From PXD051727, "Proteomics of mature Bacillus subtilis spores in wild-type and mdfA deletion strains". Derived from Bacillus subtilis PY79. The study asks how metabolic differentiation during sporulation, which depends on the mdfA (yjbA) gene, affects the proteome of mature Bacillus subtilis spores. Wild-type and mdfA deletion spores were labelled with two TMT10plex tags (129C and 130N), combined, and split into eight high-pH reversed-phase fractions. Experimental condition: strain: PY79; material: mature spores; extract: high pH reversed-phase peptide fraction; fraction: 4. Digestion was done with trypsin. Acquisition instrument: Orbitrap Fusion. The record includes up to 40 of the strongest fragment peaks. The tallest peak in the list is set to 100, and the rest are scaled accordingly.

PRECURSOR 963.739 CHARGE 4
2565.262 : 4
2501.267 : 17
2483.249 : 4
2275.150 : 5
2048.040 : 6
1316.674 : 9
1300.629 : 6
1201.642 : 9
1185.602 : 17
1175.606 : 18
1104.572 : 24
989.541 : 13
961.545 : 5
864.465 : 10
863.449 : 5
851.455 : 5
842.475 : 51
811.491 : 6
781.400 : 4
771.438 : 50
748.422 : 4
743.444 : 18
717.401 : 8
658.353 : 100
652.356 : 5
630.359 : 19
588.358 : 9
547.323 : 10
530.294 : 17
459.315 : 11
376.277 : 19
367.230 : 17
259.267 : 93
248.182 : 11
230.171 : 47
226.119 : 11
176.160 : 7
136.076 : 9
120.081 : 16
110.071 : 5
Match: (tmt)-HYQIAFN(deam)AIPQIDK(tmt)FQDNGYTFEEM(ox)K(tmt)
ID confidence: 90%
PTMs: a TMT 6/10/11-plex tag on the N-terminus, deamidation on N7, a TMT 6/10/11-plex tag on K14, oxidation on M25 and a TMT 6/10/11-plex tag on K26 | Matched intensity: 73% | Bond coverage: 11 of 25 | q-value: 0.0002 | Source protein: Aspartate-semialdehyde dehydrogenase (asd, Q04797) | Precursor neutral mass: 3850.927 Da | Order not shown by the fragments: I9-F22, E24-M25
Peaks accounted for: imm. H 110.071, imm. F 120.081, imm. Y 136.076, internal PQ 226.119, intact tag 230.171, b1 367.230, y1 376.277, y2-CH4SO 459.315, b2 530.294, y3-CH4SO 588.358, a3 630.359, y3 652.356, b3 658.353, y4-CH4SO 717.401, a4 743.444, internal DK(tmt)FQ 748.422, b4 771.438, y4 781.400, internal PQIDK(tmt) 811.491, b5 842.475, y5-CH4SO 864.465, a6 961.545, b6 989.541, b7 1104.572, b8 1175.606, y8-CH4SO 1185.602